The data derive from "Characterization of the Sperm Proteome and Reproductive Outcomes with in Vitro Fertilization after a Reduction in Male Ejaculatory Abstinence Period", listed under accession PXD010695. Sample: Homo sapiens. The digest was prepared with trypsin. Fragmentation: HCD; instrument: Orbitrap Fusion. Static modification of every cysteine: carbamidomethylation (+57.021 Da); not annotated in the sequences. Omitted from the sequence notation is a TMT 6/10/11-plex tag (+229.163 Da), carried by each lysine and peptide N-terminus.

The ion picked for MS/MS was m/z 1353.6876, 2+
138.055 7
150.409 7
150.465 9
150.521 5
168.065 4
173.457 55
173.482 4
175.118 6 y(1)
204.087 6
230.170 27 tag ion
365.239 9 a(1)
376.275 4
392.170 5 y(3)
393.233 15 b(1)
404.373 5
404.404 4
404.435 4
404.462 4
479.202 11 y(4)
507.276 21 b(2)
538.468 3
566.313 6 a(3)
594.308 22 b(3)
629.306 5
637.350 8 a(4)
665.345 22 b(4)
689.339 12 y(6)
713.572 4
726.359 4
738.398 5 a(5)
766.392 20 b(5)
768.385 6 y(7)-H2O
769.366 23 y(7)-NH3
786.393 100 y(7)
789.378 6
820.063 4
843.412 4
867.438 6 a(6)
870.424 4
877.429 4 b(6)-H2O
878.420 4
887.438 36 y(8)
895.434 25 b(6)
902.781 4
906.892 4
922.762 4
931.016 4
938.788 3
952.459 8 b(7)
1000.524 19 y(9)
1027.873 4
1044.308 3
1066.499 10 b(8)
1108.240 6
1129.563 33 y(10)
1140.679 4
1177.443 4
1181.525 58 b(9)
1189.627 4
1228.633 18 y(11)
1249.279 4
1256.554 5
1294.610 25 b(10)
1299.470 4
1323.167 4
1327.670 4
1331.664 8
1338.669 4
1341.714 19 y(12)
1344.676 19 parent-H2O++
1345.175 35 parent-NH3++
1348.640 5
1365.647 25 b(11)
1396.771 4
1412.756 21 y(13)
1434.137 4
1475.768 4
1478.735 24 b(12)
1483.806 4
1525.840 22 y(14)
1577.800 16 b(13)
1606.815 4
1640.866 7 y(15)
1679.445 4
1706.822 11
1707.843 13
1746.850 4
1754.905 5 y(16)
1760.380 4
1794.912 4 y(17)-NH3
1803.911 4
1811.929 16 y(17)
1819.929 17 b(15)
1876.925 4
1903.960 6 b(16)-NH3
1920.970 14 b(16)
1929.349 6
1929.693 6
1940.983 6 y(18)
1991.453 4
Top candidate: YNSATEGNDIALVEITPPISCGR (0.99)
PTMs: only the fixed ones
Calculated mass: 2705.3533 Da
Matched intensity: 72%
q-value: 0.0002
Residues the ladder does not order: P18-I19, C21-G22